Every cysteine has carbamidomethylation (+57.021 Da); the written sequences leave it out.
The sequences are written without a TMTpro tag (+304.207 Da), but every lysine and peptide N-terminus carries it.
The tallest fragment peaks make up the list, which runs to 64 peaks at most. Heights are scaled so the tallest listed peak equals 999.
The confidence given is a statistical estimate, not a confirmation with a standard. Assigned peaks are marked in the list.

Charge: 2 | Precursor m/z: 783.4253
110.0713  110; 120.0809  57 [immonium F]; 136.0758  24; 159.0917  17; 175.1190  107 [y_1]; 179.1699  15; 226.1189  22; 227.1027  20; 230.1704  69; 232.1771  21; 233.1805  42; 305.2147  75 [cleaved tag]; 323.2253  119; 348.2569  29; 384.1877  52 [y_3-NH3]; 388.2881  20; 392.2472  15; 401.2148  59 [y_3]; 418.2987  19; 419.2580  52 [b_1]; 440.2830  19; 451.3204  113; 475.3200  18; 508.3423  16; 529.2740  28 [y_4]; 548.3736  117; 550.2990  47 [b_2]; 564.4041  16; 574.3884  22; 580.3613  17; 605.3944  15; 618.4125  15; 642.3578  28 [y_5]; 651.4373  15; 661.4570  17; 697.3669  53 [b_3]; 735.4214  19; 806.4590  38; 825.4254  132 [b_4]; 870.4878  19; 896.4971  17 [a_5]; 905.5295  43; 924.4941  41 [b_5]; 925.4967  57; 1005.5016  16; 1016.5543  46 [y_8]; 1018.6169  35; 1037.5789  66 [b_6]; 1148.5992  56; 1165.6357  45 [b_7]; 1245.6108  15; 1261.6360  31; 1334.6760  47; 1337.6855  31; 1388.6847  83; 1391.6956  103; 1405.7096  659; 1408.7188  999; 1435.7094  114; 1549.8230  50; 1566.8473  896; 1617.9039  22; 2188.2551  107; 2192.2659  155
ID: NMFQVIQPER
Confidence in the match: 0.99
PTMs: only the fixed ones
Mass error: +0.3 ppm
Intensity explained: 17%
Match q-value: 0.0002
Source protein: Ras GTPase-activating protein 3 (Rasa3, Q9QYJ2)
Position in protein: 644-653
Taxon: Rattus norvegicus
Observed mass: 1564.836 Da
Residues the ladder does not order: P8-E9

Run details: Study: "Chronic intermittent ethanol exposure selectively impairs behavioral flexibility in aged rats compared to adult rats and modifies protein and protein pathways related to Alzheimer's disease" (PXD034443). Material from Rattus norvegicus was analysed. The sample: material: hippocampus; time: aged (70 weeks old at start); tmt mix: ethanol gavage and water gavage rats; fraction: 9. The digest was prepared with trypsin. Source instrument: Q Exactive HF.